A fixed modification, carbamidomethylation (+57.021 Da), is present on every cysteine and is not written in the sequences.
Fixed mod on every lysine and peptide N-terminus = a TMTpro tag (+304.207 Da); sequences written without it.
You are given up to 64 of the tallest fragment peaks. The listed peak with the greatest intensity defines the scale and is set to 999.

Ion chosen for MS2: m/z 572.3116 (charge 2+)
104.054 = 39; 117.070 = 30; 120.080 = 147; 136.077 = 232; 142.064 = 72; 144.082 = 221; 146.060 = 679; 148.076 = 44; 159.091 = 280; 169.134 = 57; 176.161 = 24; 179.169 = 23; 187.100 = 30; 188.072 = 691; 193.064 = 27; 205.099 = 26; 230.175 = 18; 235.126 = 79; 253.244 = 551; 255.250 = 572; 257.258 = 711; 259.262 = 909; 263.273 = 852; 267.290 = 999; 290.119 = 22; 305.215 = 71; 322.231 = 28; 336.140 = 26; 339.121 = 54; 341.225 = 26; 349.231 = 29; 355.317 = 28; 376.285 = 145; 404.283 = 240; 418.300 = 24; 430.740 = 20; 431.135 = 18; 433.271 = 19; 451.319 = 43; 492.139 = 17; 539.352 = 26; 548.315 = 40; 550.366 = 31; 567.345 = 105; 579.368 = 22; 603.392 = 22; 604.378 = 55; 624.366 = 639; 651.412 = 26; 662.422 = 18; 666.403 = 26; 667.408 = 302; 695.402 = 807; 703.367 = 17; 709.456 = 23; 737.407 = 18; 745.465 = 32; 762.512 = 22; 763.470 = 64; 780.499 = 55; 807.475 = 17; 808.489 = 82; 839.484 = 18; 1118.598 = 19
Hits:
  VYGALMW (prob. 98%)
Molecular formula: C49[13C]7H83N9[15N]2O12S
Theoretical neutral mass: 1142.6119 Da
Error: -2.8 ppm
Share of listed intensity explained: 29%
Bonds covered: 6 of 6
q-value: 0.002
Measured neutral mass: 1142.609 Da
Specificity: one end was not made by the enzyme
Stretches of unproven order: none
Ion assignments: 205.099: y1, 336.140: y2, 404.283: b1, 567.345: b2, 624.366: b3, 695.402: b4, 808.489: b5, 376.285: a1, 539.352: a2, 667.408: a4, 780.499: a5, 104.054: imm(M), 136.077: imm(Y), 159.091: imm(W), 305.215: tag ion

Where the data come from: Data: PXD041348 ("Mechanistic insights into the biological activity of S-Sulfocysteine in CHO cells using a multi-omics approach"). Biological source: Cricetulus griseus. The sample: run type: fraction series; strain: CHO-K1 GS; material: cells; extract: tryptic peptides, high pH reversed-phase fraction; fraction: fraction 4. Proteolytic enzyme: trypsin. Measured on timsTOF Pro.